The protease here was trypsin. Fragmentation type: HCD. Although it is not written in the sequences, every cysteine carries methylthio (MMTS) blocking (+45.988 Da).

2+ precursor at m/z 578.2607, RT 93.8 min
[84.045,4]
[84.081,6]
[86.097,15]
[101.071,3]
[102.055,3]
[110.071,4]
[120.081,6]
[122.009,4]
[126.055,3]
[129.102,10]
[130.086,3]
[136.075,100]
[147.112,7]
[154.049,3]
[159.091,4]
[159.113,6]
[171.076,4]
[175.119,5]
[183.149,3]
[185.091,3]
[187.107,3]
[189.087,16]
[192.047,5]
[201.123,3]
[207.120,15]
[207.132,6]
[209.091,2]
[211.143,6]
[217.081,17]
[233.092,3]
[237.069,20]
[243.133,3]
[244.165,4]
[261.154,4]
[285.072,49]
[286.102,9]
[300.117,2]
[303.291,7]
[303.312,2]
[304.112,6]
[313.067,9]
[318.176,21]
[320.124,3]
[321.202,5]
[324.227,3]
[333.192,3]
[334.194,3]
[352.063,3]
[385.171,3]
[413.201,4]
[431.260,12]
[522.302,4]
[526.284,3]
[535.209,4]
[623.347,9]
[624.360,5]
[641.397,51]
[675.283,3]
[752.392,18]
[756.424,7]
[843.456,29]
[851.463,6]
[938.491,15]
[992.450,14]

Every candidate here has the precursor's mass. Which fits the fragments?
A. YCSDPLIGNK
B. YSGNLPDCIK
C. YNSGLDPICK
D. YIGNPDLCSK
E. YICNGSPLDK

A fits best. Matched fragment ions of the b and y series: 10 for A, 2 for B, 2 for C, 2 for D and 2 for E.

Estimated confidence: confident
Peak annotations:
84.08  immonium K-NH3
86.10  immonium L/I
129.10  y1-H2O
130.09  y1-NH3
136.08  immonium Y
147.11  y1
183.15  PL-CO internal
211.14  PL internal
261.15  y2
285.07  a2
300.12  SDP internal
313.07  b2
318.18  y3
321.20  y6^2
324.23  PLI internal
352.06  CSD internal
413.20  SDPL internal
431.26  y4
641.40  y6
756.42  y7
843.46  y8
992.45  y9